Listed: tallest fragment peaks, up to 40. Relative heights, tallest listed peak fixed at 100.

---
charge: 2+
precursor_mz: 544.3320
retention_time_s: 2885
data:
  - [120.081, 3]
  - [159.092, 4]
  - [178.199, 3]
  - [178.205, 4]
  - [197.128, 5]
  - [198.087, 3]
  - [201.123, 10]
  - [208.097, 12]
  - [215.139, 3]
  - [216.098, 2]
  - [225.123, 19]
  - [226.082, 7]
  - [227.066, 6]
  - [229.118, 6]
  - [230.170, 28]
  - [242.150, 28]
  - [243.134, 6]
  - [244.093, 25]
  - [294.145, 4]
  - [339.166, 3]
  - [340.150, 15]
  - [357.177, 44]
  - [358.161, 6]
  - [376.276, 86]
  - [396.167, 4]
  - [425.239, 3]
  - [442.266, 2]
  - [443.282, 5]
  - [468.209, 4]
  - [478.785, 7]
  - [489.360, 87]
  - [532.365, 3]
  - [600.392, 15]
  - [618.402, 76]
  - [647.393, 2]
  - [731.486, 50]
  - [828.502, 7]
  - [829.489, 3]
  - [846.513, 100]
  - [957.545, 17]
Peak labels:
ion	m/z
y1 +K[+229.1629]	376.276
y2 +L	489.360
y3 +E	618.402
y4 +L	731.486
y5 +D	846.513
b2 +LQ	242.150
b3 +D	357.177
y3-H2O	600.392
y5-H2O	828.502
y5-NH3	829.489
y6-NH3	957.545
y6-H2O²⁺	478.785
b2-NH3	225.123
b3-H2O	339.166
b3-NH3	340.150
int(DL-CO)	201.123
int(LE-CO)	215.139
int(QD-CO)	216.098
int(DL)	229.118
int(LE)	243.134
int(QD)	244.093
int(DLE)	358.161
whole tag	230.170
Interpretation: LQDLELK[+229.1629] (prob. 99%)
Elemental formula: C46[13C]4H87N10[15N]O15 | Monoisotopic mass: 1086.6488 Da | Precursor mass error: +0.6 ppm | Matched intensity: 90% | Bond coverage: 5 of 6 | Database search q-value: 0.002 | Neutral mass: 1086.649 Da

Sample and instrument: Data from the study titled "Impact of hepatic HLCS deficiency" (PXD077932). organism=Mus musculus. Sample conditions: run type: fraction series; material: liver; genotype: Hlcs floxed; time: 24 h fasted; tmt mix: eGFP-injected control and iCre-injected Hlcs liver knockout; fraction: 18. Digestion protease: trypsin. The mass spectrometer used was Orbitrap Fusion Lumos, with HCD as the fragmentation method.